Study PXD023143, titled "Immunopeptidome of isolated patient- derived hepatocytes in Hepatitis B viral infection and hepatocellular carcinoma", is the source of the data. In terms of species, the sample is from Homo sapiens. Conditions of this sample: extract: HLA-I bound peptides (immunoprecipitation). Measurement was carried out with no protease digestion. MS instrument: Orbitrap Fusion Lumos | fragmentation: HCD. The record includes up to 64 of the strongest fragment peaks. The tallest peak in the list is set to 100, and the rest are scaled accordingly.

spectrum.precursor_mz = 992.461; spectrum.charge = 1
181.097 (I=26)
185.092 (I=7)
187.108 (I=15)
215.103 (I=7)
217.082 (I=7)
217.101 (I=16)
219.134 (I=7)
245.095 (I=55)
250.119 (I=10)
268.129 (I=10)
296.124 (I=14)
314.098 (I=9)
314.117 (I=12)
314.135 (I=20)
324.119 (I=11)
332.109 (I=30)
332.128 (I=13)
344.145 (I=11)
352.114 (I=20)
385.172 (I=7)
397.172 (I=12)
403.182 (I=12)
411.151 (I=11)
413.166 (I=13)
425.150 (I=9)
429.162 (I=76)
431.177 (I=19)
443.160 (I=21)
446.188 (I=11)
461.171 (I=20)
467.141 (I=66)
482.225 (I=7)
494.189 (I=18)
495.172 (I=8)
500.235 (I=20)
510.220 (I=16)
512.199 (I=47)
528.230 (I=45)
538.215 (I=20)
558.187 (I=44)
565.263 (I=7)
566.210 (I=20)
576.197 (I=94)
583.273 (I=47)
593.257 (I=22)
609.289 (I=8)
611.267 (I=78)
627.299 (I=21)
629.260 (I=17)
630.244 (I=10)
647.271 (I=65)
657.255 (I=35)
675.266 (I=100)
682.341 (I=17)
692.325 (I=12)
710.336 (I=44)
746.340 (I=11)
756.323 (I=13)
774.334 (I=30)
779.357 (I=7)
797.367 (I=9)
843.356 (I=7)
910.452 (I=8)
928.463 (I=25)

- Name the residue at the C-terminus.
  The residue is leucine or isoleucine (L/I).

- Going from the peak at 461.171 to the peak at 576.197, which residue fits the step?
  The separation is 115.026, consistent with aspartate (D) at residue mass 115.027.

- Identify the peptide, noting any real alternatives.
  M[Oxidation]PSEDVVSL, firm

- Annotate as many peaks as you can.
    219.134 y2
  245.095 b2
  332.128 b3
  461.171 b4
  576.197 b5
  675.266 b6
  774.334 b7
  181.097 b2-CH4SO
  268.129 b3-CH4SO
  397.172 b4-CH4SO
  443.160 b4-H2O
  512.199 b5-CH4SO
  558.187 b5-H2O
  611.267 b6-CH4SO
  657.255 b6-H2O
  710.336 b7-CH4SO
  756.323 b7-H2O
  797.367 b8-CH4SO
  843.356 b8-H2O
  217.101 a2
  647.271 a6
  746.340 a7
  928.463 precursor-CH4SO
  296.124 int(PSE-H2O)
  314.098 int(SED-H2O)
  314.135 int(PSE)
  332.109 int(SED)
  344.145 int(EDV)
  429.162 int(PSED)
  431.177 int(SEDV)
  528.230 int(PSEDV)
  627.299 int(PSEDVV)